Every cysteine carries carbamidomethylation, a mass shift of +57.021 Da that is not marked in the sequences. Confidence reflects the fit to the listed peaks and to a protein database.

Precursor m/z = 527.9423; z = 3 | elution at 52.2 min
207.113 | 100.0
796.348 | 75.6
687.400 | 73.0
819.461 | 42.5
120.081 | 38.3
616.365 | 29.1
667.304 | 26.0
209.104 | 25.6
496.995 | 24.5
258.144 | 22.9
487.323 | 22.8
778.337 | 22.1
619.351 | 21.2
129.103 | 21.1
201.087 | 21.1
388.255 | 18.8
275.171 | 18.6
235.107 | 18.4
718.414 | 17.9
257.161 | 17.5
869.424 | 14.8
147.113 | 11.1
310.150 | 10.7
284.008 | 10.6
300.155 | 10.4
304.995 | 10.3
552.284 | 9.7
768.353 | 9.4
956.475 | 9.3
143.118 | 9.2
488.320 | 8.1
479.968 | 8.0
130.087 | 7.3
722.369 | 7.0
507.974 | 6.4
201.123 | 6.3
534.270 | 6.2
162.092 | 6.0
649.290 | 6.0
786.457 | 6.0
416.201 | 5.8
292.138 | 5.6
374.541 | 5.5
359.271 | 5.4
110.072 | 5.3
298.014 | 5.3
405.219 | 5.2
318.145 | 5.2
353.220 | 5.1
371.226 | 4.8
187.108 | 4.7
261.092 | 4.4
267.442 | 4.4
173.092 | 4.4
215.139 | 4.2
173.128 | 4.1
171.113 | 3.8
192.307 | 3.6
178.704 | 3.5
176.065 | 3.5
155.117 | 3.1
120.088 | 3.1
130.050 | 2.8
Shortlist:
  AHTLEDEVAEVLQK - 0.99
Calculated monoisotopic mass: 1580.8046 Da
Mass error: +0.3 ppm
Bond coverage: 10 of 13
Protein match: Secretogranin-3 (SCG3, Q8WXD2)
Residues: 186-199
Observed mass: 1580.805 Da
Explained peaks: 796.348: b7, 687.400: y6, 616.365: y5, 667.304: b6, 209.104: b2, 258.144: y2-NH3, 487.323: y4, 778.337: b7-H2O, 129.103: y1-H2O, 201.087: int(AE), 388.255: y3, 275.171: y2, 257.161: y2-H2O, 147.113: y1, 310.150: b3, 300.155: int(EVA), 768.353: a7, 143.118: int(VA-CO), 130.087: y1-NH3, 534.270: b5-H2O, 649.290: b6-H2O, 292.138: b3-H2O, 110.072: imm H, 371.226: y3-NH3, 173.092: int(AE-CO), 215.139: int(TL), 171.113: int(VA)

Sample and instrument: The material is from Homo sapiens. Ion dissociation was performed by HCD.